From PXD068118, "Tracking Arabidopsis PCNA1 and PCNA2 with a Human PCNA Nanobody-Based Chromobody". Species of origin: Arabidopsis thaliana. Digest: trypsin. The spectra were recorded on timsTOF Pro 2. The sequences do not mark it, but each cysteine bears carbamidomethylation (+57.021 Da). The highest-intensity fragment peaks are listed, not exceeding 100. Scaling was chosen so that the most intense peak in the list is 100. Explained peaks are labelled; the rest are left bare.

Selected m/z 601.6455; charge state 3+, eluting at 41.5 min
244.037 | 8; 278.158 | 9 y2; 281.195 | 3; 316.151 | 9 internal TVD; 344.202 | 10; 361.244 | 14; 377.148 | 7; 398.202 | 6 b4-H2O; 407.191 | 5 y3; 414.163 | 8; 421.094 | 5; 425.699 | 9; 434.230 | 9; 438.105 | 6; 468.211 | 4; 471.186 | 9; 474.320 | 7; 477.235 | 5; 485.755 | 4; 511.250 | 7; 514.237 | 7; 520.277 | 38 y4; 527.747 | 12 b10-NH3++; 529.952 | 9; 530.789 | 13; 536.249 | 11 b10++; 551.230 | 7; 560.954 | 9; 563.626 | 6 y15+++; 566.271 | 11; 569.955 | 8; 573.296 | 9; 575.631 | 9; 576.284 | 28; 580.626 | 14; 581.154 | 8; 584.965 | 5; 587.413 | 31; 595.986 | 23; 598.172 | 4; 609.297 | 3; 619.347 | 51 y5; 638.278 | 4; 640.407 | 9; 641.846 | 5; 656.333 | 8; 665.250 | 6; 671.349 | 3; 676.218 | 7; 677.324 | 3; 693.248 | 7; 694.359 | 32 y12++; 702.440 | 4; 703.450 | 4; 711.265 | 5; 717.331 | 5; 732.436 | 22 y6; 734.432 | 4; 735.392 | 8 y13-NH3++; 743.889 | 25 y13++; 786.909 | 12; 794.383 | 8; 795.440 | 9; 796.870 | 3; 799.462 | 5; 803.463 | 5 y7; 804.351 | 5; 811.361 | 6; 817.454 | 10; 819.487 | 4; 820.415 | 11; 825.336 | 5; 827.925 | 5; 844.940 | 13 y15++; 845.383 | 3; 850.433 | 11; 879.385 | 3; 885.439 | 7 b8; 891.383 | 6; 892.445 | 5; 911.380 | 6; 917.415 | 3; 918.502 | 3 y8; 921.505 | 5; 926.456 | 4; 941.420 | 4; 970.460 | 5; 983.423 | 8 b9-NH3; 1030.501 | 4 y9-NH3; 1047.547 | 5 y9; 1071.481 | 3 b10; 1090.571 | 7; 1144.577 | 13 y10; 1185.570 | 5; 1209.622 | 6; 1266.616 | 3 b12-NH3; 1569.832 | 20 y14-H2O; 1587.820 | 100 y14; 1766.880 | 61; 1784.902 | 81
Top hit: NTTVDKPEDAIVIEMK (very strong, 99%)
Calculated mass: 1801.9132 Da
Precursor error: +0.8 ppm
Share of listed intensity explained: 38%
Cleavages seen: 13 of 15
Protein: Proliferating cellular nuclear antigen 1 (PCNA, Q9M7Q7)
Location: 185-200
Protein's organism: Arabidopsis thaliana
Order taken from the database: D5-K6, M15-K16